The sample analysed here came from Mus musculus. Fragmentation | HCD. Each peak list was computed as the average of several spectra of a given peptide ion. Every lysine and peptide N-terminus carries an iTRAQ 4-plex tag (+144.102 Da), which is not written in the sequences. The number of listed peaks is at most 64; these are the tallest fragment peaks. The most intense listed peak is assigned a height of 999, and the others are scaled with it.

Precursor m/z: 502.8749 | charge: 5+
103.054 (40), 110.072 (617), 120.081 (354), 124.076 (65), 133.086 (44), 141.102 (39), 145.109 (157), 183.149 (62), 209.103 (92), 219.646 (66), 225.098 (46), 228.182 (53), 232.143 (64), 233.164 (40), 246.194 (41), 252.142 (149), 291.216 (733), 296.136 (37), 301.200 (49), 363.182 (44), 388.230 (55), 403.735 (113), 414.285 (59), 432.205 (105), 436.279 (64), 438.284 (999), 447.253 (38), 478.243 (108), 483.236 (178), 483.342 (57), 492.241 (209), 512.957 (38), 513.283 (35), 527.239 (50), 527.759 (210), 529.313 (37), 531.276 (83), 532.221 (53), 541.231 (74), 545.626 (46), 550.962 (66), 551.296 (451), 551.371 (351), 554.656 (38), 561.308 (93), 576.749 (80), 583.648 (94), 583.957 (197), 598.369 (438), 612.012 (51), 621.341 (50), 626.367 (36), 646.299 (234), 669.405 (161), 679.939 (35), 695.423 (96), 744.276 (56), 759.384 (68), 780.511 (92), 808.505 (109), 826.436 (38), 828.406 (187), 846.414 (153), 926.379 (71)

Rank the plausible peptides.
SMS[+79.9663]VDLSHAPLKDPLLFK 98%

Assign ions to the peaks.
291.216 → y1
438.284 → y2
219.646 → y2(2+)
551.371 → y3
679.939 → y9(2+)
232.143 → b1
363.182 → b2
744.276 → b5
541.231 → b8(2+)
576.749 → b9(2+)
583.957 → b13(3+)
432.205 → b3-98
531.276 → b4-98
646.299 → b5-98
759.384 → b6-98
846.414 → b7-98
926.379 → b7-18
492.241 → b8-98(2+)
532.221 → b8-18(2+)
527.759 → b9-98(2+)
826.436 → b13-98(2+)
209.103 → HA internal
225.098 → SH internal
296.136 → SHA internal
388.230 → KD internal
483.342 → PLK internal
598.369 → PLKD internal
695.423 → PLKDP internal
808.505 → PLKDPL internal
110.072 → imm(H)
120.081 → imm(F)
145.109 → intact tag

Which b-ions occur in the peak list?
b1, b2, b5, b8, b9 and b13.

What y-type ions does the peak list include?
y1, y2, y3 and y9.

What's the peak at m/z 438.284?
The peak at m/z 438.284 is the ion y2, which here means the last 2 residues (FK), charge 1+.